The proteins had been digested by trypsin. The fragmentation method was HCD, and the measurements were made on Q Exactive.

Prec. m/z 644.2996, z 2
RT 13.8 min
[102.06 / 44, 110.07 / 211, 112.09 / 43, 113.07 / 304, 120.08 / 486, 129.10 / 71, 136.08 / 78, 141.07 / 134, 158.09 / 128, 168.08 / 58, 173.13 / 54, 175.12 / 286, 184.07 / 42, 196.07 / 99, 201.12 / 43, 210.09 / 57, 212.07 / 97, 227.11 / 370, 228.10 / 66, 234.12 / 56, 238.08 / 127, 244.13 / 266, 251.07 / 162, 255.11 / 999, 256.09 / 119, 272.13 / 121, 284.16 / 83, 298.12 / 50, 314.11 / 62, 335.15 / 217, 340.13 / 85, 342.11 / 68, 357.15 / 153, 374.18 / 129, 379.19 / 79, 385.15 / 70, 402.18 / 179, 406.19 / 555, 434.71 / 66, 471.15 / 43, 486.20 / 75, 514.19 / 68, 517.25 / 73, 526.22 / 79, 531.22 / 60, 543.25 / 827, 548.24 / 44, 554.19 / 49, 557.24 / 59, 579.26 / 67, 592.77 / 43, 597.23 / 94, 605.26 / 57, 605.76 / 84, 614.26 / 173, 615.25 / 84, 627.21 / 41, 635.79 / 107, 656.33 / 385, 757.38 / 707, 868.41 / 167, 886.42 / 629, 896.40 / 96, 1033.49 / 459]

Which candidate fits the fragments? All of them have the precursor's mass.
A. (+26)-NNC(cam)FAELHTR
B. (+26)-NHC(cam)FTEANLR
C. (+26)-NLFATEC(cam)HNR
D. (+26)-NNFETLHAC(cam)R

Candidate D: (+26)-NNFETLHAC(cam)R. A count of matched b and y ions gives 6 for A, 3 for B, 3 for C and 15 for D.

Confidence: highly likely
Fragment annotation: 102.06 = imm E, 110.07 = imm H, 112.09 = imm R-NH3, 113.07 = a1, 120.08 = imm F, 141.07 = b1, 158.09 = y1-NH3, 175.12 = y1, 227.11 = a2, 238.08 = b2-NH3, 255.11 = b2, 335.15 = y2, 374.18 = a3, 379.19 = y6^2, 385.15 = b3-NH3, 402.18 = b3, 406.19 = y3, 434.71 = y7-H2O^2, 514.19 = b4-NH3, 517.25 = y8^2, 526.22 = y4-NH3, 531.22 = b4, 543.25 = y4, 548.24 = b9-H2O^2, 557.24 = b9^2, 614.26 = b5-H2O, 635.79 = parent-NH3^2, 656.33 = y5, 757.38 = y6, 868.41 = y7-H2O, 886.42 = y7, 1033.49 = y8